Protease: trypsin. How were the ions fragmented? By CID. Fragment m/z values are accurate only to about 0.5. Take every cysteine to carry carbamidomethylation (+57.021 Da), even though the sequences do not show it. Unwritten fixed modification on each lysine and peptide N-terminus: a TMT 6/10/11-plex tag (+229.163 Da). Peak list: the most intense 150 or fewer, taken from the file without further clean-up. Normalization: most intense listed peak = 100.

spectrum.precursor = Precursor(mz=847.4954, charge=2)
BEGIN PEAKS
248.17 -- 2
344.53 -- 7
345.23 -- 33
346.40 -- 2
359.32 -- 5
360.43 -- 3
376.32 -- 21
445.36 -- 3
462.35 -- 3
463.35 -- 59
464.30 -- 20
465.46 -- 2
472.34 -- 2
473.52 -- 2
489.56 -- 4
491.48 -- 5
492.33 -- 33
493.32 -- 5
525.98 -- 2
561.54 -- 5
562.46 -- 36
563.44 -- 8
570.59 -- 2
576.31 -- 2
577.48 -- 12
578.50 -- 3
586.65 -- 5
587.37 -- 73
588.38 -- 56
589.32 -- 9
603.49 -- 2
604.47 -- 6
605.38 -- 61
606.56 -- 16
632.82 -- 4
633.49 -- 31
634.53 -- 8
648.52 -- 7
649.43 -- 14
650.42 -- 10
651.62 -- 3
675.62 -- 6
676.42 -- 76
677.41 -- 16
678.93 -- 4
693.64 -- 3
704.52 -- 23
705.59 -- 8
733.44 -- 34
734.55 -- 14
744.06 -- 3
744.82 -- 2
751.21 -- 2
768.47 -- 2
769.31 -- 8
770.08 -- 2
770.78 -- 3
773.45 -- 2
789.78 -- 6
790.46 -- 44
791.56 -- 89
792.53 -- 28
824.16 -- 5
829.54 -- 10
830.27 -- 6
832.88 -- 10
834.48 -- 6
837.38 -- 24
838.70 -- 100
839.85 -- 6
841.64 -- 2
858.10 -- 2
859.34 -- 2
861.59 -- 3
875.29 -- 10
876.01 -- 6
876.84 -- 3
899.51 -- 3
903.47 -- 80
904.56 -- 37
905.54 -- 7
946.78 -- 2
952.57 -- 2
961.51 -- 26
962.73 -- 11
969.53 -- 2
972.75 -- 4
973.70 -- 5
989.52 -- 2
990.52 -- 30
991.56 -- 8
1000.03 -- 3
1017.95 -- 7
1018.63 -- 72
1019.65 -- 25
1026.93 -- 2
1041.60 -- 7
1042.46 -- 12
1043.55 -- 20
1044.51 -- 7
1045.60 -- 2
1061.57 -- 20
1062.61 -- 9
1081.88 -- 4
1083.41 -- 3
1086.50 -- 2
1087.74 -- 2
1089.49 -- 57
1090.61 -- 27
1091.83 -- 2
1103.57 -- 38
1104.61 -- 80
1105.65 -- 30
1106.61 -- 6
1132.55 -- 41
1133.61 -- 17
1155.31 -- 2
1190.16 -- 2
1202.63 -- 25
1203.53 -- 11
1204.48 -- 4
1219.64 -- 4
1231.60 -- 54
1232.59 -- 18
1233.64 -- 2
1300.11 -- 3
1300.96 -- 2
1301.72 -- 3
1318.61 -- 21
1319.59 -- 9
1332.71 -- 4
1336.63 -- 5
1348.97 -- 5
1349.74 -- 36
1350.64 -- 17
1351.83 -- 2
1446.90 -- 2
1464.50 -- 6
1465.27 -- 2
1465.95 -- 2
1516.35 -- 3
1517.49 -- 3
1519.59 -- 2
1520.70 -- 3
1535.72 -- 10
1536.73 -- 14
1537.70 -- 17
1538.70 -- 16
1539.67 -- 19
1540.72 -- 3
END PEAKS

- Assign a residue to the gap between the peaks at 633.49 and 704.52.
  Difference 71.03, in line with alanine (A) (residue mass 71.04).

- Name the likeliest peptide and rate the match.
  DFLAGGISAAVSK
Confidence: confident

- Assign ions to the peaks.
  {"838.70": "parent-H2O++", "791.56": "y6", "903.47": "b7", "676.42": "b4", "587.37": "b3-H2O", "1018.63": "y9", "605.38": "b3", "463.35": "y2", "1089.49": "y10", "1231.60": "b11", "790.46": "b6", "1132.55": "b10", "904.56": "y7", "1349.74": "y12", "562.46": "y3", "733.44": "b5", "492.33": "b2", "345.23": "b1", "633.49": "y4", "990.52": "b8", "792.53": "y6 isotope", "1090.61": "y10 isotope", "961.51": "y8", "1202.63": "y11", "1019.65": "y9 isotope", "704.52": "y5", "1318.61": "b12", "376.32": "y1", "1043.55": "b9-H2O", "1061.57": "b9", "1232.59": "b11 isotope", "1133.61": "b10 isotope", "1350.64": "y12 isotope", "606.56": "b3 isotope", "677.41": "b4 isotope", "734.55": "b5 isotope", "577.48": "a3", "1203.53": "y11 isotope", "1062.61": "b9 isotope", "1319.59": "b12 isotope", "991.56": "b8 isotope", "563.44": "y3 isotope", "705.59": "y5 isotope", "634.53": "y4 isotope", "1044.51": "b9-H2O isotope", "905.54": "y7 isotope", "493.32": "b2 isotope", "359.32": "y1-NH3", "445.36": "y2-H2O"}

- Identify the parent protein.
  ADP/ATP translocase (si:dkey-251i10.1, A0A671YVT8), residues 11 to 23 (other genes whose proteins hold it: 1).

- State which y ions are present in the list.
  y1, y2, y3, y4, y5, y6, y7, y8, y9, y10, y11 and y12.

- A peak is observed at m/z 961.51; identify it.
  Assignment for m/z 961.51: y8, i.e. the last 8 residues (GISAAVSK), charge 1+.

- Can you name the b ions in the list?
  b1, b2, b3, b4, b5, b6, b7, b8, b9, b10, b11 and b12.